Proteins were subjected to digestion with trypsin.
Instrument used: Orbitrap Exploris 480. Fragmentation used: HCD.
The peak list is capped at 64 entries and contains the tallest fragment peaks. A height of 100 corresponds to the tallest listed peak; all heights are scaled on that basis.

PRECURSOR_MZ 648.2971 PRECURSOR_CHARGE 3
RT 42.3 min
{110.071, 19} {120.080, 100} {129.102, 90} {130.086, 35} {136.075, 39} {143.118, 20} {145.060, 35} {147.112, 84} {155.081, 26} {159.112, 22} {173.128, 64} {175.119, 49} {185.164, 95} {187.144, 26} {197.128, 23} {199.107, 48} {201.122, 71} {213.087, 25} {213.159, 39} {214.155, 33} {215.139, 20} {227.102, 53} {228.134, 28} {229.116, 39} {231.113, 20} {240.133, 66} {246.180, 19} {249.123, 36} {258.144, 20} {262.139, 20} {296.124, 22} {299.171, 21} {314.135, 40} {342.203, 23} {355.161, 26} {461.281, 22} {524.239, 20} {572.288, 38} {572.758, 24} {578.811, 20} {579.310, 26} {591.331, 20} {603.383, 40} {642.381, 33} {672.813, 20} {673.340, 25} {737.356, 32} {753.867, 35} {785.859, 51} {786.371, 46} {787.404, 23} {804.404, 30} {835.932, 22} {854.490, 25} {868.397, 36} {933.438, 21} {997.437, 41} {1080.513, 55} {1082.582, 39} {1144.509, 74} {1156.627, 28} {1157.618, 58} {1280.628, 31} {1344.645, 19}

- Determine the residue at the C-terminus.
  R, arginine.

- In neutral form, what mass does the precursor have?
  A neutral mass of 1941.869 Da follows from (m/z − 1.00728) × 3.

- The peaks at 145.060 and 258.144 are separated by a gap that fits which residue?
  They sit 113.084 apart, and that matches leucine or isoleucine (L/I) (residue mass 113.084).

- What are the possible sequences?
  GSLDPESIFEMM[+15.9949]ETGKR - 95%

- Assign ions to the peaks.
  [(175.119, "y1"), (461.281, "y4"), (737.356, "y6"), (868.397, "y7"), (997.437, "y8"), (1144.509, "y9"), (572.758, "y9++"), (672.813, "y11++"), (785.859, "y13++"), (145.060, "b2"), (258.144, "b3"), (804.404, "y7-CH4SO"), (933.438, "y8-CH4SO"), (1080.513, "y9-CH4SO"), (1280.628, "y11-CH4SO"), (753.867, "y13-CH4SO++"), (240.133, "b3-H2O"), (355.161, "b4-H2O"), (296.124, "PES-H2O internal"), (314.135, "PES internal"), (120.080, "Imm-F")]

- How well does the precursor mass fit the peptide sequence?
  Calculation gives m/z 648.3010, hence an error of -6.0 ppm.